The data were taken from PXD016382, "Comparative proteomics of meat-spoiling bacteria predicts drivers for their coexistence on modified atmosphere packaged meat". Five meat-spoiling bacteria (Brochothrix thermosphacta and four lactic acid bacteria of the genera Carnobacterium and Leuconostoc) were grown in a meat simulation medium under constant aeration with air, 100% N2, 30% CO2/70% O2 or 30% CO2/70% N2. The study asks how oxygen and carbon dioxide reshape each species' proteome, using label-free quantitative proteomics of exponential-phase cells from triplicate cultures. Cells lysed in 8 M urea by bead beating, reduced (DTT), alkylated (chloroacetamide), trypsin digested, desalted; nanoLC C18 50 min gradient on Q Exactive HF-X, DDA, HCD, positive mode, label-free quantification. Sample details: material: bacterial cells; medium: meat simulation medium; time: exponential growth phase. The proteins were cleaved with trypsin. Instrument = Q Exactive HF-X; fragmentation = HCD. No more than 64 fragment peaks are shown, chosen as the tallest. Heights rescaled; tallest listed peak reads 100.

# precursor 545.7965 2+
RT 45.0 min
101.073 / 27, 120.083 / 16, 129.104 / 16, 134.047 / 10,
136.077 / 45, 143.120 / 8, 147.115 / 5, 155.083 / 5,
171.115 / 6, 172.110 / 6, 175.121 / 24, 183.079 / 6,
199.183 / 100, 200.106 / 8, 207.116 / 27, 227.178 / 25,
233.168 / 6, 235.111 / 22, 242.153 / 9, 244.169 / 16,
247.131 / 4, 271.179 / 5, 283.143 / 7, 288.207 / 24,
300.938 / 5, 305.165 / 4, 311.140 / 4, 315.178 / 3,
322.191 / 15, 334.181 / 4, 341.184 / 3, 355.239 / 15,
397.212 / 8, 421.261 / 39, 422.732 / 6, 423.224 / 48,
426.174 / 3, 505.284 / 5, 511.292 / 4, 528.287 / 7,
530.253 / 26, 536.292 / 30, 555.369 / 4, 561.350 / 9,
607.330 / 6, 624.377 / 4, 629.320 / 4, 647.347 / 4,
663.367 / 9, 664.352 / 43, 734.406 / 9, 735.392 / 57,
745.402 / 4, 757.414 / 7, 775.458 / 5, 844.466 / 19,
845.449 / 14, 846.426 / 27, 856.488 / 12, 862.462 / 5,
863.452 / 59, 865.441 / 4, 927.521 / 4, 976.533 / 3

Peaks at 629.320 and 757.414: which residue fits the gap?
The distance between the peaks is 128.094, which fits the residue mass of lysine (K), 128.095.

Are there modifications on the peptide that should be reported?
Negative.

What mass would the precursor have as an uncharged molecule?
The value is 1089.578 Da, the product of (m/z − 1.00728) and 2.

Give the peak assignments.
134.047 y(1), 136.077 imm(Y), 207.116 a(2), 235.111 b(2), 247.131 y(2), 334.181 b(3), 397.212 internal PEGL, 422.732 b(8)++, 530.253 y(5), 561.350 b(5), 629.320 y(6), 757.414 y(7), 844.466 b(8), 856.488 y(8), 927.521 y(9)

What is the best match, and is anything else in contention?
* YAVKVPEGLD [99%]

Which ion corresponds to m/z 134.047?
At m/z 134.047 the ion is y(1), which denotes the last residue (D), charge 1+.

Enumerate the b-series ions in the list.
b2, b3, b5 and b8.

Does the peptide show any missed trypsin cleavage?
missed=1; after K4.